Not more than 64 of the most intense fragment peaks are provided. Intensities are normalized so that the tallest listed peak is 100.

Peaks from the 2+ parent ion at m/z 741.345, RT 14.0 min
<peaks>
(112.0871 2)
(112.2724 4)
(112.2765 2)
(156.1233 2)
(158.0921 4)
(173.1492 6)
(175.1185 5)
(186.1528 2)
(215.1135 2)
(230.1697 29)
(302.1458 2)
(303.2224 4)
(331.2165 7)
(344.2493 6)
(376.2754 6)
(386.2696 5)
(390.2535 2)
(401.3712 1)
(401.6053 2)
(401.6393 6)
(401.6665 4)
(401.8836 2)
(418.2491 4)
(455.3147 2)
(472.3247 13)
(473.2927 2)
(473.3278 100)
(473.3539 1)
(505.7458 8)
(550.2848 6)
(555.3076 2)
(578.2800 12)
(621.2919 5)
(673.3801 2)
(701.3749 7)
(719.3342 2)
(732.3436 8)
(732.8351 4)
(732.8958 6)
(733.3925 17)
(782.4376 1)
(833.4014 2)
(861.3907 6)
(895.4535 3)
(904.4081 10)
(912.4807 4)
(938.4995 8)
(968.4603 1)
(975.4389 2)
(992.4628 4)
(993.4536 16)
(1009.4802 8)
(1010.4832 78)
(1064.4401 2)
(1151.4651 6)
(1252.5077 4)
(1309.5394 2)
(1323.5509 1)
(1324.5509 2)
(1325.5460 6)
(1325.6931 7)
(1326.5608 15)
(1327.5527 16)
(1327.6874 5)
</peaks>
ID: [TMT6plex]-TSC[Carbamidomethyl]PGENTSSGR
Est. probability: 99%
Close rivals: n/a
Elemental formula: C54[13C]4H97N18[15N]O24S
Monoisotopic mass: 1480.6779 Da
Explained intensity: 24%
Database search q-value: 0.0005
From protein: tRNA endonuclease ANKZF1 (Ankzf1, Q66H85)
Residues: 46-57
Organism: Rattus norvegicus
Precursor neutral mass: 1480.675 Da
Peak annotations: 230.1697 [whole tag] | 578.2800 [b(3)] | 904.4081 [y(9)] | 732.3436 [b(5)] | 331.2165 [b(1)] | 550.2848 [a(3)] | 1151.4651 [y(11)] | 861.3907 [b(6)] | 175.1185 [y(1)] | 621.2919 [y(6)] | 158.0921 [y(1)-NH3] | 418.2491 [b(2)] | 303.2224 [a(1)] | 732.8351 [precursor-NH3^2] | 975.4389 [b(7)] | 1064.4401 [y(10)] | 112.0871 [immonium R-NH3] | 833.4014 [a(6)] | 302.1458 [y(3)-NH3] | 390.2535 [a(2)] | 215.1135 [y(2)-NH3]
Looks chimeric with: [TMT6plex]-RGEEGHDPK[TMT6plex] (2+), giving 376.2754 [y(1)] | 473.3278 [y(2)] | 701.3749 [b(4)] | 782.4376 [y(5)] | 895.4535 [b(6)] | 1010.4832 [b(7)]

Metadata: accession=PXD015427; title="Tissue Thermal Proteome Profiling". Origin (species): Rattus norvegicus. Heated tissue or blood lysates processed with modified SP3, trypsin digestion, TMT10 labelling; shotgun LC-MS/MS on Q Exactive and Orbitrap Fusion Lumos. Digestion protease: trypsin. The peptide ions were fragmented by HCD.